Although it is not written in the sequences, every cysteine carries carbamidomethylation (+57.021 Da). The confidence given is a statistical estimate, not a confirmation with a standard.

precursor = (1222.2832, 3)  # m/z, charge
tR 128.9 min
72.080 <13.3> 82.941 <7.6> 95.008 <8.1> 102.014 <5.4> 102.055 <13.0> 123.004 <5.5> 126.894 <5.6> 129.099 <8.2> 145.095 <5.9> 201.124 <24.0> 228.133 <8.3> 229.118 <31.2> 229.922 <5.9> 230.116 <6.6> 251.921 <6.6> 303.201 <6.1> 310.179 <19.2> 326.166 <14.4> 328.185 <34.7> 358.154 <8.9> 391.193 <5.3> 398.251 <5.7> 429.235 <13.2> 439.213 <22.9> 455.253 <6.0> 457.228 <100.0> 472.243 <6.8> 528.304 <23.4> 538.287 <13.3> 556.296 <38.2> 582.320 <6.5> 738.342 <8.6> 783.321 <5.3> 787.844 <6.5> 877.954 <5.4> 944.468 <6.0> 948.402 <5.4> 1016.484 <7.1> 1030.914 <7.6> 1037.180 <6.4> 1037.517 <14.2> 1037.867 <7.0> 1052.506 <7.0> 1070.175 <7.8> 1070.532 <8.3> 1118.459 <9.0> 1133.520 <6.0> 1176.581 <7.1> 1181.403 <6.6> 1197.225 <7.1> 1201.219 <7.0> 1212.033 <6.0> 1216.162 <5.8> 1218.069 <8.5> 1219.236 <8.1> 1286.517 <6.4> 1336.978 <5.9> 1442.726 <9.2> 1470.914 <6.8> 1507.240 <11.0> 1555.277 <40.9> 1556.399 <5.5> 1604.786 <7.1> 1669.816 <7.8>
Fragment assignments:
immonium V 72.080
a1 102.055
a2 201.124
b2 229.118
b3-H2O 310.179
b3 328.185
a4 429.235
b4-H2O 439.213
b4 457.228
a5 528.304
b5-H2O 538.287
b5 556.296
internal-PEPVEW 738.342
y27++ 1555.277
y28++ 1604.786
Peptide call: EVVEVPEPVEWSDALVFKPADVAAGYVWYFPR
Estimated probability: 60%
Observed mass: 3663.828 Da

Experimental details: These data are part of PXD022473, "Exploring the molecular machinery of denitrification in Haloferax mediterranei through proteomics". The sample is from Haloferax mediterranei ATCC 33500. Enzyme: trypsin. Fragmentation was done with CID.